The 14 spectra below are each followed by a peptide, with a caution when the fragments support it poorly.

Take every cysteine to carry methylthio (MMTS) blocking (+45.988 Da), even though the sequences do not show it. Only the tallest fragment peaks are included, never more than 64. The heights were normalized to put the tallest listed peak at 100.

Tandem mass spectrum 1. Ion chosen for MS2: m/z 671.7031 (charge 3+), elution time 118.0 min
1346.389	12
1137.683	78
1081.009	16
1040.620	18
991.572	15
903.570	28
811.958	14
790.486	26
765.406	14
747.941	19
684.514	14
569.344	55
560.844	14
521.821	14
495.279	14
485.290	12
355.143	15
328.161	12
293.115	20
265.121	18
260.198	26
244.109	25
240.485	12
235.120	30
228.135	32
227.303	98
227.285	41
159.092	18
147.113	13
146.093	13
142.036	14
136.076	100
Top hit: GGLYEGWLPHLFVGNLLK
P(correct): 0.90
Alternative assignments: none close
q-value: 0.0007
Matched peaks: 136.076 -> Imm-Y, 1137.683 -> y10, 569.344 -> y10++, 228.135 -> b3, 235.120 -> PH internal, 903.570 -> y8, 260.198 -> y2, 790.486 -> y7, 244.109 -> GW internal, 293.115 -> YE internal, 265.121 -> YE-CO internal, 159.092 -> Imm-W, 1040.620 -> y9, 811.958 -> y14++, 147.113 -> y1

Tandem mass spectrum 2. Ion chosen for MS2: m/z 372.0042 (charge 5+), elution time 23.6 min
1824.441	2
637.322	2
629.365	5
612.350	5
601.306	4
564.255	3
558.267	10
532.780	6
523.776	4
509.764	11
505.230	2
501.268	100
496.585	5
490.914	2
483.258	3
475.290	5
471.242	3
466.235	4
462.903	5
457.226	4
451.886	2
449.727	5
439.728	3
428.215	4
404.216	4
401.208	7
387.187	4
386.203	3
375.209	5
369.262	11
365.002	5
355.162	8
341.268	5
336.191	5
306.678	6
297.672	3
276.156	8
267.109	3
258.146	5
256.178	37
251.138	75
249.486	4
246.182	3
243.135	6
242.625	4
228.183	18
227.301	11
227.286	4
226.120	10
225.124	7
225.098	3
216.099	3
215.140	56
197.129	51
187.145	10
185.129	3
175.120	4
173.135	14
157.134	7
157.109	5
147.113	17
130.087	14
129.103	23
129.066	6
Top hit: RVLTNAHSVEHHTQVK
P(correct): 0.99
Alternative assignments: none close
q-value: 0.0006
Matched peaks: 256.178 -> b2, 129.103 -> y1-H2O, 228.183 -> a2, 147.113 -> y1, 130.087 -> y1-NH3, 369.262 -> b3, 401.208 -> y10+++, 532.780 -> y9++, 306.678 -> y5++, 496.585 -> y13+++, 612.350 -> y5, 462.903 -> y12+++, 375.209 -> y6++, 475.290 -> y4, 341.268 -> a3, 601.306 -> y10++, 523.776 -> y9-H2O++, 297.672 -> y5-H2O++, 246.182 -> y2, 439.728 -> y7++

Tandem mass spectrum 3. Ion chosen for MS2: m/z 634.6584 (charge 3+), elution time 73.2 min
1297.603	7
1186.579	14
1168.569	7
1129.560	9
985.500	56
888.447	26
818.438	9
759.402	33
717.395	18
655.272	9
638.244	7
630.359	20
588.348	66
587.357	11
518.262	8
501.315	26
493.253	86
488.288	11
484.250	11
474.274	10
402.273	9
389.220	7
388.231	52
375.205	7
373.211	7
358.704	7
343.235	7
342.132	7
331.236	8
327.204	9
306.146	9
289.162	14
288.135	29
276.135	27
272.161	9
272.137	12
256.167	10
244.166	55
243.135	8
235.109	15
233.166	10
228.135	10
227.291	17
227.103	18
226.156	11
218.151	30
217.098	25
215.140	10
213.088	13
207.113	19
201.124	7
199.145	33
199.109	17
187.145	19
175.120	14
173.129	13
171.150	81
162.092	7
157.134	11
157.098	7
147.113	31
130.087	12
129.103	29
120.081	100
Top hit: VVGAFLEGGSPEENNAIAK
P(correct): 0.99
Alternative assignments: none close
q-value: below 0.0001
Matched peaks: 120.081 -> Imm-F, 493.253 -> y9++, 171.150 -> a2, 985.500 -> y9, 199.145 -> b2, 759.402 -> y7, 147.113 -> y1, 218.151 -> y2, 129.103 -> y1-H2O, 276.135 -> GAF internal, 888.447 -> y8, 630.359 -> y6, 227.103 -> PE internal, 199.109 -> PE-CO internal, 1186.579 -> y12, 130.087 -> y1-NH3, 587.357 -> b6, 484.250 -> y9-H2O++, 215.140 -> LE-CO internal, 256.167 -> b3, 474.274 -> b5, 228.135 -> VGA internal, 655.272 -> PEENNA internal, 402.273 -> y4, 327.204 -> b4, 1129.560 -> y11, 243.135 -> LE internal, 331.236 -> y3, 389.220 -> GAFL internal, 375.205 -> VGAF internal, 1297.603 -> y13-H2O, 1168.569 -> y12-H2O, 201.124 -> y2-NH3, 157.098 -> VG internal

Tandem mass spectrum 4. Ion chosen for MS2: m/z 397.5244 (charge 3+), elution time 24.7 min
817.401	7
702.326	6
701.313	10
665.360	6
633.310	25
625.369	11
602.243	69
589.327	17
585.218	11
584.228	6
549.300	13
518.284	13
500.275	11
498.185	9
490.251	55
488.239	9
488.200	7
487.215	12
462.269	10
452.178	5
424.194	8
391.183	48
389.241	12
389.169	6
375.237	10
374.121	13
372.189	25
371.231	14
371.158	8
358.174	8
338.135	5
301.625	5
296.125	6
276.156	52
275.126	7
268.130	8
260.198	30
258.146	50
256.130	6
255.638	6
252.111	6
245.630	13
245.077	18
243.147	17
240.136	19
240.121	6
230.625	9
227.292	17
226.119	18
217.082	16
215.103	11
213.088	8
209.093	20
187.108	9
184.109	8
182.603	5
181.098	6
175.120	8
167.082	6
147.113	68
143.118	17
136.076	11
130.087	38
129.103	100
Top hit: NKDEDVVDEK
P(correct): 0.99
Alternative assignments: none close
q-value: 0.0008
Matched peaks: 129.103 -> y1-H2O, 602.243 -> b5, 147.113 -> y1, 490.251 -> y4, 276.156 -> y2, 258.146 -> y2-H2O, 391.183 -> y3, 130.087 -> y1-NH3, 226.119 -> b2-NH3, 245.077 -> DE internal, 243.147 -> b2, 589.327 -> y5, 217.082 -> DE-CO internal, 245.630 -> y4++, 487.215 -> b4, 215.103 -> DV internal, 585.218 -> b5-NH3, 701.313 -> b6, 187.108 -> DV-CO internal, 358.174 -> b3, 488.200 -> KDED internal, 584.228 -> b5-H2O, 301.625 -> b5++

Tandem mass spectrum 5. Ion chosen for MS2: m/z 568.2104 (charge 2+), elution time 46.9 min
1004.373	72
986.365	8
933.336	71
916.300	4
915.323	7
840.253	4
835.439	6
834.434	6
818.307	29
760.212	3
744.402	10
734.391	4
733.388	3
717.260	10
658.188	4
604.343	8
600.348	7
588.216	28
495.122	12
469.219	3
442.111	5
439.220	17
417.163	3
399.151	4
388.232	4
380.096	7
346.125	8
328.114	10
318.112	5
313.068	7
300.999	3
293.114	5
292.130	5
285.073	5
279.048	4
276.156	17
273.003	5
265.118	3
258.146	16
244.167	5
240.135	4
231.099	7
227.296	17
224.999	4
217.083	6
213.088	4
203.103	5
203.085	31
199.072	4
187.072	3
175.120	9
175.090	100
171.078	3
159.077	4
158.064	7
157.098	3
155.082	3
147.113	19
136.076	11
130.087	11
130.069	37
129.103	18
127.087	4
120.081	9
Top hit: MADTECYEK
P(correct): 0.99
Alternative assignments: none close
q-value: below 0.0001
Matched peaks: 175.090 -> a2, 1004.373 -> y8, 933.336 -> y7, 203.085 -> b2, 818.307 -> y6, 588.216 -> y4, 147.113 -> y1, 129.103 -> y1-H2O, 439.220 -> y3, 276.156 -> y2, 258.146 -> y2-H2O, 495.122 -> DTEC internal, 130.087 -> y1-NH3, 136.076 -> Imm-Y, 328.114 -> DTE-H2O internal, 717.260 -> y5, 346.125 -> DTE internal, 986.365 -> y8-H2O, 380.096 -> TEC internal, 915.323 -> y7-H2O, 313.068 -> CY internal, 231.099 -> TE internal, 217.083 -> DT internal, 318.112 -> b3, 293.114 -> YE internal, 285.073 -> CY-CO internal, 203.103 -> TE-CO internal, 442.111 -> ECY internal, 159.077 -> AD-CO internal, 199.072 -> DT-H2O internal, 213.088 -> TE-H2O internal, 279.048 -> EC internal, 916.300 -> y7-NH3, 187.072 -> AD internal, 417.163 -> ADTE internal, 265.118 -> YE-CO internal

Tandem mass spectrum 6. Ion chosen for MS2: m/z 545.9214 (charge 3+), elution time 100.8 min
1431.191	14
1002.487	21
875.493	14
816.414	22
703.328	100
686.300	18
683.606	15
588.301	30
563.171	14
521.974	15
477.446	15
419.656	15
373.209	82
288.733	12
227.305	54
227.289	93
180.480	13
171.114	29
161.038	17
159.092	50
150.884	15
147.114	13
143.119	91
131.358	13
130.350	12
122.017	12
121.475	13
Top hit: AVSCLNWLDSQPEK
P(correct): 0.99
Alternative assignments: none close
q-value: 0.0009
Matched peaks: 703.328 -> y6, 143.119 -> a2, 373.209 -> y3, 159.092 -> Imm-W, 588.301 -> y5, 171.114 -> b2, 816.414 -> y7, 1002.487 -> y8, 686.300 -> y6-NH3, 147.114 -> y1

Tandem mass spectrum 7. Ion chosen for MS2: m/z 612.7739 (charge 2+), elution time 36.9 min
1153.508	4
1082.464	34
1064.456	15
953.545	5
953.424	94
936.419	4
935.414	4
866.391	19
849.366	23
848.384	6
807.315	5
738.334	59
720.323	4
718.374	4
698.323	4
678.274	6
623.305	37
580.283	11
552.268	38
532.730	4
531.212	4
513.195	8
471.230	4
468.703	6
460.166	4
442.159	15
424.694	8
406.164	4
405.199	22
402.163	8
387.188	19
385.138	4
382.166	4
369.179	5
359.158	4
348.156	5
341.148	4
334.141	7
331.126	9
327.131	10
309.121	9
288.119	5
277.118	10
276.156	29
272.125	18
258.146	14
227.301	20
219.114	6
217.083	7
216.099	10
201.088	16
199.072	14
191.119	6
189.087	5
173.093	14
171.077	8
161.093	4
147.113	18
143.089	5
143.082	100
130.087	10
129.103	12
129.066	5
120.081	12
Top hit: AAESQDAFEEK
P(correct): 0.99
Alternative assignments: none close
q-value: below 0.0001
Matched peaks: 143.082 -> b2, 953.424 -> y8, 738.334 -> y6, 552.268 -> y4, 623.305 -> y5, 1082.464 -> y9, 276.156 -> y2, 849.366 -> y7-NH3, 405.199 -> y3, 866.391 -> y7, 387.188 -> y3-H2O, 147.113 -> y1, 272.125 -> b3, 201.088 -> AE internal, 1064.456 -> y9-H2O, 173.093 -> AE-CO internal, 258.146 -> y2-H2O, 199.072 -> ES-H2O internal, 120.081 -> Imm-F, 129.103 -> y1-H2O, 216.099 -> SQ internal, 277.118 -> FE internal, 130.087 -> y1-NH3, 331.126 -> SQD internal, 424.694 -> y7-H2O++, 402.163 -> SQDA internal, 217.083 -> ES internal, 334.141 -> DAF internal, 219.114 -> AF internal, 191.119 -> AF-CO internal, 848.384 -> y7-H2O, 468.703 -> y8-NH3++, 288.119 -> AES internal, 189.087 -> ES-CO internal, 348.156 -> AFE internal, 359.158 -> b4, 720.323 -> y6-H2O, 1153.508 -> y10, 460.166 -> ESQD internal, 936.419 -> y8-H2O 13C, 532.730 -> y9-H2O++, 935.414 -> y8-H2O, 406.164 -> FEE internal, 341.148 -> b4-H2O

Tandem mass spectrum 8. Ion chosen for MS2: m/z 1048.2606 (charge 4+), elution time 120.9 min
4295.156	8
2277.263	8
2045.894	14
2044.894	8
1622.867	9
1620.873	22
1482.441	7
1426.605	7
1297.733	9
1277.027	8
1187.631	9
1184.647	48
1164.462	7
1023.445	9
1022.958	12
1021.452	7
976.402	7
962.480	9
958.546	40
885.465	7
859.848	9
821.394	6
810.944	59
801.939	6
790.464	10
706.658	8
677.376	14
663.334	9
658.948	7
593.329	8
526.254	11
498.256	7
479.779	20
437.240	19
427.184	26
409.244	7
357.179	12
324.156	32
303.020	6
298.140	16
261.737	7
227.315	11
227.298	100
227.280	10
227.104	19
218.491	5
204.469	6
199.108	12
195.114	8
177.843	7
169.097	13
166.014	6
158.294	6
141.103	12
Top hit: ENLCLYGHPNESWEVNLPAEEVPPELPEPALGINFAR
P(correct): 0.90
Alternative assignments: none close
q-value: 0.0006 | Protein: PHD finger protein ALFIN-LIKE 2 (AL2, Q9SRM4) | Location: 47-83
Matched peaks: 810.944 -> y15++, 1184.647 -> y11, 958.546 -> y9, 324.156 -> PPE internal, 427.184 -> PAEE internal, 1620.873 -> y15, 479.779 -> y9++, 437.240 -> PPEL internal, 298.140 -> PAE internal, 2045.894 -> b17 13C, 677.376 -> y6, 1022.958 -> b17++, 357.179 -> b3, 526.254 -> PAEEV internal, 790.464 -> y7, 663.334 -> PPELPE internal, 859.848 -> b14++, 1297.733 -> y12, 2044.894 -> b17, 976.402 -> b8, 801.939 -> y15-H2O++

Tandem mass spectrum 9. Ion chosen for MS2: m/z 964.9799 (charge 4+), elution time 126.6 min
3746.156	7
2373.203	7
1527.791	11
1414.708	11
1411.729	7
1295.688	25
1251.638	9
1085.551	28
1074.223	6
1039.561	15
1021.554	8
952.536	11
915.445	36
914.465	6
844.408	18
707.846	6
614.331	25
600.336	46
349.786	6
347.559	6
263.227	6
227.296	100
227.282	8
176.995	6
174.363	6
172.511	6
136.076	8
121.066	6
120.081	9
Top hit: KGEWLPGLASPDYLTGSLAGDNGFDPLGLAEDPENLK
P(correct): 0.90
Alternative assignments: none close
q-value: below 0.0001 | Protein: Chlorophyll a-b binding protein 4, chloroplastic (LHCA4, P27521) | Location: 54-90
Matched peaks: 600.336 -> y5, 915.445 -> y8, 1085.551 -> y10, 1295.688 -> y12, 614.331 -> b5, 844.408 -> y7, 1039.561 -> b10, 952.536 -> b9, 1414.708 -> b13, 1527.791 -> b14, 120.081 -> Imm-F, 1251.638 -> b12, 1021.554 -> b10-H2O, 136.076 -> Imm-Y

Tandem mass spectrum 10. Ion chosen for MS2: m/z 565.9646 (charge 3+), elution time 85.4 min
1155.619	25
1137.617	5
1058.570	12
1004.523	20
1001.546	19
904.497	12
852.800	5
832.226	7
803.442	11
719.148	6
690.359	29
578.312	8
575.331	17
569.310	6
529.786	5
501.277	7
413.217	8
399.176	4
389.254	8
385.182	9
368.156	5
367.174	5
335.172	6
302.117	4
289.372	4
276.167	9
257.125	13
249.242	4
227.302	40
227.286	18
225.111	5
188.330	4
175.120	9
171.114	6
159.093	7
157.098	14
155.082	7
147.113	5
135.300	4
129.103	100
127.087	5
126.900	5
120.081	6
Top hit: GVQGAQPGPTLDWITR
P(correct): 0.50
Alternative assignments: GVQGAQPGPTLDWLTR (0.50)
The I/L forms fit the peaks equally well.
Matched peaks under the best match: 129.103 -> a2, 690.359 -> y5, 1155.619 -> y10, 1001.546 -> y8, 575.331 -> y4, 157.098 -> b2, 257.125 -> QGA internal, 904.497 -> y7, 1058.570 -> y9, 803.442 -> y6, 385.182 -> QGAQ internal, 276.167 -> y2, 175.120 -> y1, 413.217 -> b5, 389.254 -> y3, 578.312 -> y10++, 155.082 -> PG internal, 501.277 -> y8++, 159.093 -> Imm-W, 569.310 -> y10-H2O++, 1137.617 -> y10-H2O, 529.786 -> y9++, 127.087 -> PG-CO internal, 302.117 -> DW internal

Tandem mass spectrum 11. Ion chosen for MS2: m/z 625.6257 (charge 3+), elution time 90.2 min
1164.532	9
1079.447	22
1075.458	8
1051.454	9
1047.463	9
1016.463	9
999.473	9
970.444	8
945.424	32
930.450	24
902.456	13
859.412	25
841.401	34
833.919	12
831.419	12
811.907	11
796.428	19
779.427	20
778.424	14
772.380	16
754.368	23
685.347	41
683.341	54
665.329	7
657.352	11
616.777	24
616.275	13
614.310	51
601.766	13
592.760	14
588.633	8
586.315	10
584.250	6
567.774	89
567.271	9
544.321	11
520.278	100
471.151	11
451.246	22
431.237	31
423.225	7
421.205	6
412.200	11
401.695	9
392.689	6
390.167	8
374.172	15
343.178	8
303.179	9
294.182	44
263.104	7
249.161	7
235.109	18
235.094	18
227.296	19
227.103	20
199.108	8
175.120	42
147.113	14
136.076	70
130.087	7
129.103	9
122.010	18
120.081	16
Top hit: RFFYASSACIYPEFK
P(correct): 0.99
Alternative assignments: none close
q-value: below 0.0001 | Protein: GDP-mannose 3,5-epimerase (At5g28840, Q93VR3) | Location: 137-151
Matched peaks: 520.278 -> y4, 136.076 -> Imm-Y, 683.341 -> y5, 614.310 -> b4, 294.182 -> y2, 685.347 -> b5, 841.401 -> b7-H2O, 945.424 -> y7, 859.412 -> b7, 930.450 -> b8, 754.368 -> b6-H2O, 451.246 -> b3, 1079.447 -> b9, 227.103 -> PE internal, 796.428 -> y6, 235.109 -> YA internal, 120.081 -> Imm-F, 772.380 -> b6, 374.172 -> PEF internal, 147.113 -> y1, 902.456 -> a8, 831.419 -> a7, 657.352 -> a5, 586.315 -> a4, 1051.454 -> a9, 129.103 -> y1-H2O, 1016.463 -> y8, 343.178 -> b5++, 390.167 -> YPE internal, 199.108 -> PE-CO internal, 423.225 -> y3, 130.087 -> y1-NH3, 665.329 -> y5-H2O, 421.205 -> b7-H2O++

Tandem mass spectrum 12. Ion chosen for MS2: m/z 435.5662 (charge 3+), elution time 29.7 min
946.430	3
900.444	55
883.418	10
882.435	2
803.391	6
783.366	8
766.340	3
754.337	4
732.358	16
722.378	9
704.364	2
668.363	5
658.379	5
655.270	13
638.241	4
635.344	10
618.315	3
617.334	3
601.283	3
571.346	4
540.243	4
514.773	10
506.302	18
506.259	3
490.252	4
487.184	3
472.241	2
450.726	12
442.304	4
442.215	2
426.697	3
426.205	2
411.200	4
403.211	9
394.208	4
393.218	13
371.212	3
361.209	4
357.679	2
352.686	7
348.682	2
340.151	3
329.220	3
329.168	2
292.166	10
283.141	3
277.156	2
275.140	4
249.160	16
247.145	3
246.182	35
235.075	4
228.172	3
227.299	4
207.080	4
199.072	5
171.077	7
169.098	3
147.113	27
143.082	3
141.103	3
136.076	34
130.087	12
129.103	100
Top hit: LYKPANQEDVK
P(correct): 0.99
Alternative assignments: none close
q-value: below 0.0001
Matched peaks: 129.103 -> y1-H2O, 900.444 -> y8, 246.182 -> y2, 136.076 -> Imm-Y, 147.113 -> y1, 249.160 -> a2, 732.358 -> y6, 655.270 -> PANQED internal, 450.726 -> y8++, 130.087 -> y1-NH3, 514.773 -> y9++, 292.166 -> YK internal, 883.418 -> y8-NH3, 803.391 -> y7, 490.252 -> y4, 361.209 -> y3, 540.243 -> PANQE internal, 411.200 -> PANQ internal, 618.315 -> y5, 601.283 -> y5-NH3, 169.098 -> PA internal, 228.172 -> y2-H2O, 283.141 -> PAN internal, 506.259 -> y9-NH3++, 141.103 -> PA-CO internal, 882.435 -> y8-H2O, 277.156 -> b2, 472.241 -> y4-H2O, 357.679 -> y6-H2O++, 442.215 -> y8-NH3++

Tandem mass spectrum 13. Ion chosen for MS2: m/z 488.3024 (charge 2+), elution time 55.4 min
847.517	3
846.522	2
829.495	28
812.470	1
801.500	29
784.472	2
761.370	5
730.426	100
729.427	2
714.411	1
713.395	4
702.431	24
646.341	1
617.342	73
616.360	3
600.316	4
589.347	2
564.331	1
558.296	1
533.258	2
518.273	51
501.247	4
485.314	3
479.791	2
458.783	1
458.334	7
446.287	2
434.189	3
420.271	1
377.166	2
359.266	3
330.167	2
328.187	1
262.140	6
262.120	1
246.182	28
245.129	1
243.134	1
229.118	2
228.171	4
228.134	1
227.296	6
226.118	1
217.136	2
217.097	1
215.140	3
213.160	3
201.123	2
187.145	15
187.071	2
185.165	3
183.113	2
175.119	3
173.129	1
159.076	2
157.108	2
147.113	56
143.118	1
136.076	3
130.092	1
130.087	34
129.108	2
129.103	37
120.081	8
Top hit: RFVDVLVK
P(correct): 0.99
Alternative assignments: none close
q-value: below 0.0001
Matched peaks: 730.426 -> b6, 617.342 -> b5, 147.113 -> y1, 518.273 -> b4, 129.103 -> y1-H2O, 130.087 -> y1-NH3, 801.500 -> a7, 829.495 -> b7, 246.182 -> y2, 702.431 -> a6, 120.081 -> Imm-F, 458.334 -> y4, 600.316 -> b5-NH3, 501.247 -> b4-NH3, 713.395 -> b6-NH3, 228.171 -> y2-H2O, 359.266 -> y3, 213.160 -> VL internal, 185.165 -> VL-CO internal, 479.791 -> precursor-NH3++, 589.347 -> a5, 812.470 -> b7-NH3, 328.187 -> DVL internal

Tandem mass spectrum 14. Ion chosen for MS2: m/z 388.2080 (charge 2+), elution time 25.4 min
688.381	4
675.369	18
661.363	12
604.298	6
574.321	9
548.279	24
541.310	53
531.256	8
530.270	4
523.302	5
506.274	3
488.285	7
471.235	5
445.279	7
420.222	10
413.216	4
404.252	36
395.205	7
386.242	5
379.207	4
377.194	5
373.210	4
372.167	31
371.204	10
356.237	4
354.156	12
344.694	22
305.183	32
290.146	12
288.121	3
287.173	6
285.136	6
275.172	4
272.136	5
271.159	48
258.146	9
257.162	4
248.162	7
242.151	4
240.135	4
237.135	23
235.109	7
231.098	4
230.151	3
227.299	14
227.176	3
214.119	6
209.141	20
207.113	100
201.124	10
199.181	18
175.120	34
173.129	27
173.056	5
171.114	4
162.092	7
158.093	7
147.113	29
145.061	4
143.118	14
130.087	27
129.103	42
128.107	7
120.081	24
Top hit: SFHVGTK
P(correct): 0.99
Alternative assignments: none close
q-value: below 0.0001
Matched peaks: 207.113 -> a2, 541.310 -> y5, 271.159 -> y5++, 129.103 -> y1-H2O, 404.252 -> y4, 305.183 -> y3, 372.167 -> b3, 147.113 -> y1, 130.087 -> y1-NH3, 120.081 -> Imm-F, 237.135 -> HV internal, 344.694 -> y6++, 209.141 -> HV-CO internal, 354.156 -> b3-H2O, 258.146 -> VGT internal, 395.205 -> HVGT internal, 248.162 -> y2, 235.109 -> b2, 287.173 -> y3-H2O, 285.136 -> FH internal, 386.242 -> y4-H2O, 523.302 -> y5-H2O, 471.235 -> b4, 688.381 -> y6, 379.207 -> precursor-H2O++, 240.135 -> VGT-H2O internal, 230.151 -> y2-H2O

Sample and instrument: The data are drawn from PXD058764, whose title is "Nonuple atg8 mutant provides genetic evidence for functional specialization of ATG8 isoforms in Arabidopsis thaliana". Taxon: Arabidopsis thaliana. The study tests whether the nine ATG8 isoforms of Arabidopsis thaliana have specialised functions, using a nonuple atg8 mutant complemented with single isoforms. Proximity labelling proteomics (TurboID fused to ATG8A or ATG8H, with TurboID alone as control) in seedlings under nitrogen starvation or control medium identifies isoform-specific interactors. Recorded for this sample: strain: Col-0; material: seedlings, 7-day-old; extract: streptavidin pull-down of biotinylated proteins, on-bead trypsin digest. Digestion was done with trypsin. Precursors were fragmented using HCD; instrument: Orbitrap Exploris 480.